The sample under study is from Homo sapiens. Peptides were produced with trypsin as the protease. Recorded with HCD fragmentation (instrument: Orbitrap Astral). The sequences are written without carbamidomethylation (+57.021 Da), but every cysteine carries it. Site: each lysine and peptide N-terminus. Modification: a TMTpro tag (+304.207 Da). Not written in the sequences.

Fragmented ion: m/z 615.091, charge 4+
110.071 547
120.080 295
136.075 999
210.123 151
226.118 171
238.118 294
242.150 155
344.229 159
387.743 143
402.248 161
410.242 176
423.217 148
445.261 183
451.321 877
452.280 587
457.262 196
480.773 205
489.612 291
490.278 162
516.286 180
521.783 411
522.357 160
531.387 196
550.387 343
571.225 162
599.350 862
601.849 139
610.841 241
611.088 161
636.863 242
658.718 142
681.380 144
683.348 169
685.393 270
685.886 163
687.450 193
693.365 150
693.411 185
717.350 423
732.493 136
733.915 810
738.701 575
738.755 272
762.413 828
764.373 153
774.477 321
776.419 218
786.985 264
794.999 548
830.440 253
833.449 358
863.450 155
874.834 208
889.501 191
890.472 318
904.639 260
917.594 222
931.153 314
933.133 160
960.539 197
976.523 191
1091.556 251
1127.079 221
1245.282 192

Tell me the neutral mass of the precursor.
2456.335 Da, calculated as (m/z − 1.00728) × 4.

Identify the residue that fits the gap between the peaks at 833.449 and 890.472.
The interval measures 57.023 and matches glycine (G), residue mass 57.021.

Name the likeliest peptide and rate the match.
FFYAGTPPAGLAADSHVK (prob. 99%)

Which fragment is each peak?
imm H: 110.07
imm F: 120.08
imm Y: 136.08
int. PAG: 226.12
int. AGL: 242.15
y3 2+: 344.23
y4 2+: 387.74
int. PAGLA: 410.24
y5 2+: 445.26
y1: 451.32
b1: 452.28
y11 3+: 457.26
y6 2+: 480.77
y12 3+: 489.61
y7 2+: 516.29
y2: 550.39
b2: 599.35
y10 2+: 636.86
y11 2+: 685.39
y3: 687.45
y12 2+: 733.92
b3: 762.41
y4: 774.48
b4: 833.45
y5: 889.50
b5: 890.47
y6: 960.54